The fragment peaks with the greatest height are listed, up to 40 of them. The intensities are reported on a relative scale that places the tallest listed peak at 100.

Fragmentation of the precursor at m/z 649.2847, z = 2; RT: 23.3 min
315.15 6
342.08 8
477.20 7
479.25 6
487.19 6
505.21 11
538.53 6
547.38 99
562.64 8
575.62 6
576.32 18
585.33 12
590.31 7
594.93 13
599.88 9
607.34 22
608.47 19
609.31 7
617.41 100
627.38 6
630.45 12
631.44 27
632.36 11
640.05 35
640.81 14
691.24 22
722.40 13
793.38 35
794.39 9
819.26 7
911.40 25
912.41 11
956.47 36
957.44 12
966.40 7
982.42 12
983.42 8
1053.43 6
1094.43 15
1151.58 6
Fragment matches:
315.15  y3-17
342.08  b3
477.20  a4
479.25  y4
487.19  b4-18
505.21  b4
547.38  y9^2
590.31  y5-17
607.34  y5
640.05  precursor-18^2
691.24  b6
722.40  y6
793.38  y7
794.39  y7 iso1
819.26  b7
956.47  y8
957.44  y8 iso1
966.40  b8
1094.43  b9
1151.58  b10
Proposed peptide: M[Oxidation]GHYADQFQGK
Conf.: 99%
Calculated monoisotopic mass: 1296.5557 Da | Precursor error: -0.7 ppm | Intensity explained: 53% | Bonds covered: 9 of 10

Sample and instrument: Proteins were subjected to digestion with trypsin. Mass spectrometer: LTQ Orbitrap Velos. Fragmentation method: CID. Expect fragment mass errors of up to 0.5 m/z.